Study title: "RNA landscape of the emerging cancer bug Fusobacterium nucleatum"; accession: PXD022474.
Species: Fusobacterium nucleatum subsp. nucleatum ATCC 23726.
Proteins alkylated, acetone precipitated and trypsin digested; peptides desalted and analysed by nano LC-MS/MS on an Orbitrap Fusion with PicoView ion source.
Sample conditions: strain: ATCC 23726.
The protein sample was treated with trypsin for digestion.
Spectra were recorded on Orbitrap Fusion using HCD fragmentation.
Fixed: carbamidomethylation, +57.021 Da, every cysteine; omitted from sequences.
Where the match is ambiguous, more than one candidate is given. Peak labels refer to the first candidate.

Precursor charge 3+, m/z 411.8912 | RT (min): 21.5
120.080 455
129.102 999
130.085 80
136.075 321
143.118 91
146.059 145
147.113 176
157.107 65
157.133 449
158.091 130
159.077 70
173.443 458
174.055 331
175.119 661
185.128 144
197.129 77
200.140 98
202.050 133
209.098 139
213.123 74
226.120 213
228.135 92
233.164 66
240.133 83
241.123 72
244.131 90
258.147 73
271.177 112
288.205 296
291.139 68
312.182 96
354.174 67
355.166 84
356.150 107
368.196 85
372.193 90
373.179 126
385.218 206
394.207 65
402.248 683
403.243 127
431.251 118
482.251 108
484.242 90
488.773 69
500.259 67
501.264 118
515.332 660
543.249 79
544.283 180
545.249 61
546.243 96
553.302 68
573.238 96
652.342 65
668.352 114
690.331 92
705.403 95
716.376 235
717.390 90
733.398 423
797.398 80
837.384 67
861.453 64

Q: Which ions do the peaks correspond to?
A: 175.119 y1; 288.205 y2; 402.248 y3; 515.332 y4; 733.398 y5; 431.251 y6(2+); 488.773 y7(2+); 258.147 b2; 373.179 b3; 501.264 b4; 157.107 y1-H2O; 158.091 y1-NH3; 271.177 y2-NH3; 385.218 y3-NH3; 716.376 y5-NH3; 544.283 y8-H2O(2+); 240.133 b2-H2O; 241.123 b2-NH3; 355.166 b3-H2O; 356.150 b3-NH3; 484.242 b4-NH3; 200.140 LN-CO internal; 228.135 LN internal; 244.131 DK internal

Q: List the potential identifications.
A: KEDKW(+31.99)LNIR
Reliability: probable, 90%

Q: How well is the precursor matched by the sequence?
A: Computed m/z 411.8911, giving +0.4 ppm error.

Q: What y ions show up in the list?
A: y1, y2, y3, y4, y5, y6 and y7.

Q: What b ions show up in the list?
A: b2, b3 and b4.

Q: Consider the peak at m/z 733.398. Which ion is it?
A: At m/z 733.398: y5, corresponding to the last 5 residues (WLNIR), charge 1+.